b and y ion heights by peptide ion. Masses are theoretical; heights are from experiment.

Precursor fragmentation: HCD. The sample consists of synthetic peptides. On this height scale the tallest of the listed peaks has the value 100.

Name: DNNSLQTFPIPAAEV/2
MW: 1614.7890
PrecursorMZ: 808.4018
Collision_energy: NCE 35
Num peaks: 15
118.09 7 y1
230.08 12 b2
247.13 5 y2
318.17 11 y3
344.12 4 b3
389.20 3 y4
431.15 14 b4
486.26 100 y5
544.24 4 b5
599.34 2 y6
672.29 2 b6
696.39 7 y7
773.34 5 b7
843.46 3 y8
920.41 2 b8

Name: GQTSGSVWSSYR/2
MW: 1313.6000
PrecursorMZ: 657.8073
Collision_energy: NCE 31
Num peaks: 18
175.12 15 y1
186.09 72 b2
287.14 18 b3
338.18 6 y2
374.17 2 b4
399.20 1 y6++
425.21 16 y3
431.19 1 b5
512.25 48 y4
518.22 2 b6
565.27 2 y10++
617.29 1 b7
698.33 100 y5
797.39 34 y6
884.43 33 y7
941.45 76 y8
1028.48 89 y9
1129.53 99 y10

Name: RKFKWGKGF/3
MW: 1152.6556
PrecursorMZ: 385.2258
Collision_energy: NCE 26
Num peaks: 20
166.09 35 y1
216.64 4 b3++
223.11 19 y2
280.69 100 b4++
285.20 13 b2
297.66 6 y5++
351.20 13 y3
361.70 7 y6++
373.73 35 b5++
402.24 3 b6++
408.22 46 y4
432.27 23 b3
435.24 4 y7++
466.28 48 b7++
494.80 43 b8++
560.37 34 b4
594.30 60 y5
722.40 7 y6
746.45 4 b5
803.47 6 b6

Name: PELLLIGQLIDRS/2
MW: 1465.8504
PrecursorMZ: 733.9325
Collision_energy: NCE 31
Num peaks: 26
106.05 1 y1
227.10 77 b2
262.15 16 y2
340.19 100 b3
366.21 1 y6++
377.18 9 y3
453.27 56 b4
490.26 8 y4
507.80 1 y9++
566.35 40 b5
603.35 8 y5
620.88 1 y11++
679.44 10 b6
681.41 2 b12++
731.40 9 y6
736.46 1 b7
788.43 88 y7
864.52 2 b8
901.51 62 y8
977.60 1 b9
1014.59 44 y9
1090.69 1 b10
1127.68 20 y10
1205.71 1 b11
1240.76 16 y11
1369.80 4 y12

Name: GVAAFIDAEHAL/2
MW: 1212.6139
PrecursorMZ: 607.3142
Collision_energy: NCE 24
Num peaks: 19
132.10 14 y1
157.10 42 b2
203.14 7 y2
228.13 74 b3
299.17 51 b4
340.20 14 y3
384.70 2 y7++
446.24 36 b5
458.23 20 y8++
469.24 8 y4
493.75 6 y9++
529.27 20 y10++
540.28 18 y5
559.32 16 b6
655.30 66 y6
768.39 90 y7
915.46 100 y8
986.49 42 y9
1057.53 38 y10

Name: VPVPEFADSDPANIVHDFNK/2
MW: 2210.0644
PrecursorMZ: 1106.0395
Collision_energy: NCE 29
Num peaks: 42
147.11 1 y1
197.13 21 b2
261.16 2 y2
296.20 9 b3
393.25 2 b4
408.22 7 y3
522.29 4 b5
523.25 9 y4
660.31 20 y5
669.36 3 b6
678.83 1 y12++
740.40 3 b7
759.38 9 y6
771.86 1 y14++
844.92 1 b16++
845.40 6 y15++
855.42 8 b8
872.46 2 y7
902.43 4 b17++
909.92 1 y16++
942.46 1 b9
958.44 100 y17++
975.97 2 b18++
986.51 3 y8
1007.98 9 y18++
1032.99 3 b19++
1056.51 12 y19++
1057.48 19 b10
1154.60 42 y10
1225.57 1 b12
1269.62 3 y11
1339.62 1 b13
1356.65 10 y12
1452.70 2 b14
1471.68 6 y13
1542.72 7 y14
1551.77 2 b15
1688.83 1 b16
1689.79 3 y15
1803.85 1 b17
1818.83 1 y16
1915.88 8 y17

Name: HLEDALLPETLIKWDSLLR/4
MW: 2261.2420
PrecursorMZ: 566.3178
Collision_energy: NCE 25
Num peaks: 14
251.15 5 b2
396.72 2 b7++
488.32 2 y4
490.95 63 y12+++
528.64 5 y13+++
566.26 58 b5
566.34 10 y14+++
622.87 11 y10++
679.34 53 b6
687.39 6 y11++
735.92 100 y12++
789.43 4 y6
792.43 16 b7
917.52 3 y7

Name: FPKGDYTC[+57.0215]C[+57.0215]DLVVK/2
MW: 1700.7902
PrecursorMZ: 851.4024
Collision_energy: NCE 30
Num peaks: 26
147.11 32 y1
245.13 22 b2
246.18 40 y2
345.25 12 y3
373.22 21 b3
430.24 5 b4
458.33 17 y4
545.27 11 b5
622.74 35 b10++
665.29 16 y11++
679.28 15 b11++
708.34 11 b6
728.82 9 b12++
729.34 100 y12++
777.87 98 y13++
809.38 4 b7
893.42 5 y7
994.47 19 y8
1157.53 21 y9
1244.47 17 b10
1272.56 9 y10
1329.58 44 y11
1357.56 12 b11
1456.62 23 b12
1457.68 32 y12
1555.69 12 b13

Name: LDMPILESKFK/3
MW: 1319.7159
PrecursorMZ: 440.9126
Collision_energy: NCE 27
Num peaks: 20
147.11 3 y1
229.12 19 b2
255.16 2 y4++
294.18 5 y2
319.68 1 y5++
360.16 3 b3
376.22 3 y6++
422.28 2 y3
432.76 2 y7++
457.21 6 b4
481.29 100 y8++
509.31 11 y4
546.81 26 y9++
570.30 4 b5
604.32 15 y10++
638.35 22 y5
683.38 1 b6
751.43 39 y6
864.52 12 y7
961.57 23 y8

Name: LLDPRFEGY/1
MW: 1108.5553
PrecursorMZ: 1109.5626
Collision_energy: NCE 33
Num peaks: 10
227.18 1 b2
239.10 1 y2
342.20 1 b3
515.21 1 y4
595.36 1 b5
671.31 1 y5
742.42 1 b6
768.37 100 y6
871.47 1 b7
883.39 1 y7

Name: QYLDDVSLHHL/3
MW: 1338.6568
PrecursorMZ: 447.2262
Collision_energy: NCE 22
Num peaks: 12
132.10 39 y1
269.16 12 y2
303.67 22 y5++
353.21 32 y6++
406.22 27 y3
410.72 30 y7++
468.23 98 y8++
519.30 23 y4
524.77 100 y9++
606.34 87 y5
635.27 13 b5
820.43 12 y7

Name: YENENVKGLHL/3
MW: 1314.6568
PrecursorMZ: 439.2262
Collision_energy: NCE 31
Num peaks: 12
132.10 39 y1
269.16 100 y2
293.11 28 b2
390.74 14 y7++
439.27 86 y4
455.26 19 y8++
512.28 58 y9++
567.36 88 y5
576.80 36 y10++
666.43 30 y6
780.47 43 y7
909.52 21 y8

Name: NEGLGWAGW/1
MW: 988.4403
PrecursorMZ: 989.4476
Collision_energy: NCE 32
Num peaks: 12
205.10 31 y1
244.09 64 b2
262.12 51 y2
301.11 100 b3
333.16 37 y3
414.20 21 b4
471.22 25 b5
519.24 18 y4
576.26 9 y5
657.30 29 b6
728.34 59 b7
785.36 17 b8

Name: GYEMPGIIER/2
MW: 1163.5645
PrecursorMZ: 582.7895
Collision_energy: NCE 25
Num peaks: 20
175.12 1 y1
221.09 30 b2
304.16 2 y2
342.71 19 y6++
350.13 50 b3
408.23 6 y7++
417.25 5 y3
472.75 1 y8++
481.18 5 b4
530.33 1 y4
554.28 1 y9++
578.23 1 b5
587.35 5 y5
635.25 1 b6
684.40 100 y6
748.33 1 b7
815.44 19 y7
861.42 1 b8
944.49 14 y8
990.46 1 b9